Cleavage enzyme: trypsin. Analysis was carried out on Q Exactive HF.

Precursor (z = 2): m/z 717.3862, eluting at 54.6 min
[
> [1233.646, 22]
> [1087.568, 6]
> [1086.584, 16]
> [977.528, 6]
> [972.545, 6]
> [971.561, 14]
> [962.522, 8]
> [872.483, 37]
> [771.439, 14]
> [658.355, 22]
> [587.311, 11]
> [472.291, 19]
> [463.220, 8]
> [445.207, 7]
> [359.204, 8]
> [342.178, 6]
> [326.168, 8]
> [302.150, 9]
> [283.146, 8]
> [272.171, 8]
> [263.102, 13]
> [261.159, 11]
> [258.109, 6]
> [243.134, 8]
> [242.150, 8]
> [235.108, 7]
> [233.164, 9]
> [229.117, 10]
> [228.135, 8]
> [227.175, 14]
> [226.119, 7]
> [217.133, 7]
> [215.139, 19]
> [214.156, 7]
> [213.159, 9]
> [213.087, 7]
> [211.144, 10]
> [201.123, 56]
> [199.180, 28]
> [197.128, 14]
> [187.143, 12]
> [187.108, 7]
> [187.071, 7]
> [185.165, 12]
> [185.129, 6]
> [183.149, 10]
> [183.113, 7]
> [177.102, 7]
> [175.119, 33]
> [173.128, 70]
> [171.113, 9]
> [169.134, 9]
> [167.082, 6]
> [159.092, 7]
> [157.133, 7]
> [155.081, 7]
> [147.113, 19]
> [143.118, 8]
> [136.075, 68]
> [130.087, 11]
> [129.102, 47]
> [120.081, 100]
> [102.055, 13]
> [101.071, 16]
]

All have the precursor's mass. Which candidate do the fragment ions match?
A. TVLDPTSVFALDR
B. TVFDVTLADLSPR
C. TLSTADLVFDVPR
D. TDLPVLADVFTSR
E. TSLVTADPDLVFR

Option B, TVFDVTLADLSPR. Match counts for b and y ions: 3 for A, 13 for B, 3 for C, 1 for D and 1 for E.

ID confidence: 99%
Fragment annotation: F immonium at 120.081, int. LA-CO at 157.133, a2 at 173.128, y1 at 175.119, b2-H2O at 183.113, int. LA at 185.129, int. AD at 187.071, int. TL-CO at 187.143, int. TL-H2O at 197.128, b2 at 201.123, int. TL at 215.139, int. DL at 229.117, int. FD-CO at 235.108, int. FD at 263.102, y2 at 272.171, y3-NH3 at 342.178, y3 at 359.204, b4-H2O at 445.207, b4 at 463.220, y4 at 472.291, y5 at 587.311, y6 at 658.355, y7 at 771.439, y8 at 872.483, y9 at 971.561, y10 at 1086.584, y11 at 1233.646